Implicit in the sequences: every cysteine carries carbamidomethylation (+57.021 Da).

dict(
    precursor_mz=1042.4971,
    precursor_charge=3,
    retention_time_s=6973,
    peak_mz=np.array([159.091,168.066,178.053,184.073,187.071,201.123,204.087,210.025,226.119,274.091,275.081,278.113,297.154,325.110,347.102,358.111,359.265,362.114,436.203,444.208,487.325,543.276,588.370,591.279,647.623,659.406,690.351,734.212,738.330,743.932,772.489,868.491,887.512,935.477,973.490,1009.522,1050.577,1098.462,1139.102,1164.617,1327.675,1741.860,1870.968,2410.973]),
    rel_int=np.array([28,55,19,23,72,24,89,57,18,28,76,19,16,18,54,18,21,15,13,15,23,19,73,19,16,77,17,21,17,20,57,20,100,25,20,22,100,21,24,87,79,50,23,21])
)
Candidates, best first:
  GECNSDSVLFFKGEEVYNYDIATQLVK, probability 99%
Calculated monoisotopic mass: 3124.4699 Da
Error: -0.1 ppm
Source protein: Hemopexin (hpxb, A0A1S3MVQ2)
Position in protein: 161-187
Measured neutral mass: 3124.469 Da
Order not fixed by the main ion series: G1-E2, N4-V8, L9-F11, G13-V16, L25-K27
Peak identities: 187.071 [b2]; 275.081 [int CN]; 278.113 [int YN]; 347.102 [b3]; 359.265 [y3]; 362.114 [int CNS]; 444.208 [int KGEE]; 487.325 [y4]; 588.370 [y5]; 659.406 [y6]; 772.489 [y7]; 887.512 [y8]; 935.477 [y16++]; 1050.577 [y9]; 1139.102 [y19++]; 1164.617 [y10]; 1327.675 [y11]; 1741.860 [y15]

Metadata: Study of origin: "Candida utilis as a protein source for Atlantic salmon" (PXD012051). In terms of species, the sample is from Salmo salar. The peptides result from digestion with trypsin. Spectrometer: Q Exactive.